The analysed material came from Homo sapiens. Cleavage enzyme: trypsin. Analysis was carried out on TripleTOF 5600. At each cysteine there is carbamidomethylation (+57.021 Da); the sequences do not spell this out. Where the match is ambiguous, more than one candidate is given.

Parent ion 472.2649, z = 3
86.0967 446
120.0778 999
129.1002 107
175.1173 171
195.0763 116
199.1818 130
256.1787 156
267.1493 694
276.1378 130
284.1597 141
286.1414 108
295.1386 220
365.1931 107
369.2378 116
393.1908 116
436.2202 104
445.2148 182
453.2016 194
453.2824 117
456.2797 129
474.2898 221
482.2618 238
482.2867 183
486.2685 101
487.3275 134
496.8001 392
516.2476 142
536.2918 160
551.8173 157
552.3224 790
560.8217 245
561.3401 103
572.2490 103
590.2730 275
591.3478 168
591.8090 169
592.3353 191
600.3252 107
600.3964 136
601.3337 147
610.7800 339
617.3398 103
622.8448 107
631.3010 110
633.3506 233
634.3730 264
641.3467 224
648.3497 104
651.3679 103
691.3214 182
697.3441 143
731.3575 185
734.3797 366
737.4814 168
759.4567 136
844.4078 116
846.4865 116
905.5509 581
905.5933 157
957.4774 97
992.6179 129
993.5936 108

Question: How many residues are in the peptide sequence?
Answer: 12 residues in total.

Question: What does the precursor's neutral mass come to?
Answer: The neutral mass is 1413.773 Da, from (m/z − 1.00728) × 3.

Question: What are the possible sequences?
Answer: FFQSPAHINLLK, 0.99

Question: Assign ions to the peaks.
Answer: y(4)+ = 487.3275; y(5)+ = 600.3964; y(6)+ = 737.4814; y(6)++ = 369.2378; y(8)+ = 905.5509; y(8)++ = 453.2824; y(9)++ = 496.8001; y(10)++ = 560.8217; y(11)++ = 634.3730; b(2)+ = 295.1386; y(10)-H2O++ = 551.8173; y(10)-NH3++ = 552.3224; a(2)+ = 267.1493; internal-HIN = 365.1931; internal-SPAH = 393.1908; imm. L/I = 86.0967

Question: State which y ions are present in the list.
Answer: y4, y5, y6, y8, y9, y10 and y11.

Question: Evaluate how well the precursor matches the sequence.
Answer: Compared with the calculated m/z (472.2662), the error amounts to -2.8 ppm.

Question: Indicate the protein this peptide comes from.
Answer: Ectopic P granules protein 5 homolog (EPG5, Q9HCE0), residues 1339 to 1350.

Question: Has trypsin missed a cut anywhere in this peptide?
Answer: Missed sites: 0.